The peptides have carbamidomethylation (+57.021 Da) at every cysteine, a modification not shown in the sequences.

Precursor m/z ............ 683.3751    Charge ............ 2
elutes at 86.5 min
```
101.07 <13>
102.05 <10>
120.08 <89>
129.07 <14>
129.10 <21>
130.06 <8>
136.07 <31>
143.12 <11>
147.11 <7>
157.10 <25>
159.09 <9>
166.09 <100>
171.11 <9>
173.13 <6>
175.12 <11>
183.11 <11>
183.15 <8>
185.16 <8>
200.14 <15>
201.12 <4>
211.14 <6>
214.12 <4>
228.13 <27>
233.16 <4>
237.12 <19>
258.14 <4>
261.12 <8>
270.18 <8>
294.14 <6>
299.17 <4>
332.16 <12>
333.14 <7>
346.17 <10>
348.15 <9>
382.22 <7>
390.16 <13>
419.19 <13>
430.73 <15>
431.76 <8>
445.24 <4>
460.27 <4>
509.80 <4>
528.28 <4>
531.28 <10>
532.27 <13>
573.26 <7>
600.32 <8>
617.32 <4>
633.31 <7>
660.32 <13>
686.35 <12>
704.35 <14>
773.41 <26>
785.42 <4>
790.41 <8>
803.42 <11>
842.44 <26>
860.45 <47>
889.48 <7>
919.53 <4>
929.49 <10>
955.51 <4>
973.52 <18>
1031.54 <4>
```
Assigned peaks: y1 +F (166.09), y2 +A (237.12), y3 +G (294.14), b3 +SPY (348.15), b4 +A (419.19), b5 +L (532.27), b6 +T (633.31), b7 +A (704.35), b8 +V (803.42), b9 +G (860.45), b10 +L (973.52), b7-H2O (686.35), b8-H2O (785.42), b9-H2O (842.44), b10-H2O (955.51), a2 (157.10), int GA-CO (101.07), int GA (129.07), int AV-CO (143.12), int AV (171.11), int AVG (228.13), int PY (261.12), int VGL (270.18), int PYA (332.16), int PYAL (445.24), int PYALTA (617.32), imm. F (120.08), imm. Y (136.07)
Interpretation: SPYALTAVGLVGAF
Assignment confidence: firm
Could also be: none found
Molecular formula: C65H100N14O18 | Theoretical neutral mass: 1364.7340 Da | Bonds covered: 11 of 13 | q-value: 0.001 | Species: Phaeodactylum tricornutum

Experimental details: Sample species: Phaeodactylum tricornutum. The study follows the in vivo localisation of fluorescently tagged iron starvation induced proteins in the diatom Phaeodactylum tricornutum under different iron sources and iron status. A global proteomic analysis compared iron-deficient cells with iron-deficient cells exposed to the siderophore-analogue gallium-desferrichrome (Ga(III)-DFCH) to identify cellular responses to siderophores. The sample: material: cells. Digested with trypsin. The mass spectrometer was Q Exactive Plus.